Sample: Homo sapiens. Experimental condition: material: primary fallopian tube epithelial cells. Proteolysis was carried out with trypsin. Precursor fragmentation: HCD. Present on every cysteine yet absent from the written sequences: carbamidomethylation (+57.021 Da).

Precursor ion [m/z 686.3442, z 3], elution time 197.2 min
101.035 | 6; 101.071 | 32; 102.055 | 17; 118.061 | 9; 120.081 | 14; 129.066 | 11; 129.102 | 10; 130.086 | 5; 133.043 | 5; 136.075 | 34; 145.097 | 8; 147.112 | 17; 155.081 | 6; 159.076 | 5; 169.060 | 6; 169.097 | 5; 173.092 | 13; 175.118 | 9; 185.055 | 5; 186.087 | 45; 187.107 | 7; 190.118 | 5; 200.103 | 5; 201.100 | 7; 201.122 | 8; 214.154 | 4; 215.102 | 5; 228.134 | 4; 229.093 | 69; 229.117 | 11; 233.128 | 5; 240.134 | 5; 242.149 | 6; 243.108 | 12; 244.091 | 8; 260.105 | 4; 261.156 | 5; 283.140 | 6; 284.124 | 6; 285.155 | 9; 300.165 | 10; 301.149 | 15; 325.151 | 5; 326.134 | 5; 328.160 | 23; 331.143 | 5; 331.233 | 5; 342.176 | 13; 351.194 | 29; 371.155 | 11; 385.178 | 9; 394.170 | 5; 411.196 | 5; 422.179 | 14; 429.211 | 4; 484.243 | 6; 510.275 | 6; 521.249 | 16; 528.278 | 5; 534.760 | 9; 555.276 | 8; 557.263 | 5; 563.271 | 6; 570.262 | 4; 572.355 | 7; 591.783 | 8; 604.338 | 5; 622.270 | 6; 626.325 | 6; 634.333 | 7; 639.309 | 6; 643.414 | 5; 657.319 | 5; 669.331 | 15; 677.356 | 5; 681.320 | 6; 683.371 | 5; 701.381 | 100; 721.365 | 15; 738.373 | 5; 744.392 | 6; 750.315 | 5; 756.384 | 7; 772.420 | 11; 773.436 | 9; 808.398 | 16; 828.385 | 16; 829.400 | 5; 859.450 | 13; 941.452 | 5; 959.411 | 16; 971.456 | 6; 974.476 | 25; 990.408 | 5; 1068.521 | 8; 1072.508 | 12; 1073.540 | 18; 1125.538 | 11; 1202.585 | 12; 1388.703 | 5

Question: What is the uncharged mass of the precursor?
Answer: Using (m/z − 1.00728) × 3, the mass is 2056.011 Da.

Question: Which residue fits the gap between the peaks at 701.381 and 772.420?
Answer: The peaks are 71.039 apart, matching alanine (A) with residue mass 71.037.

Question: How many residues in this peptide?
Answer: 21 amino acid residues.

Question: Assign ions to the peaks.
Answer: y1 147.112, y3 331.233, y7 701.381, y7²⁺ 351.194, y8 772.420, y9 859.450, y10 974.476, y11 1073.540, y12 1202.585, b1 101.035, b2 229.093, b3 328.160, b4 385.178, b6 570.262, b7 669.331, y1-H2O 129.102, y1-NH3 130.086, y2-NH3 201.122, y7-H2O 683.371, a2 201.100, a3 300.165, GGQ internal 243.108, QVG internal 285.155, QVGG internal 342.176, DSAP internal 371.155, PGTDLA internal 555.276, Imm-Q 101.071, Imm-E 102.055

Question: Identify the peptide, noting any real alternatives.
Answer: [Carbamyl]-GQVGGQVSVEVDSAPGTDLAK
Confidence: 99%
Other candidates: none

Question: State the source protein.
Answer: Keratin, type I cytoskeletal 19 (KRT19, P08727), residues 227 to 247.

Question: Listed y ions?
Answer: y1, y3, y7, y8, y9, y10, y11 and y12.

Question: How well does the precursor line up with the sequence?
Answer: Computed m/z 686.3430, giving +1.7 ppm error.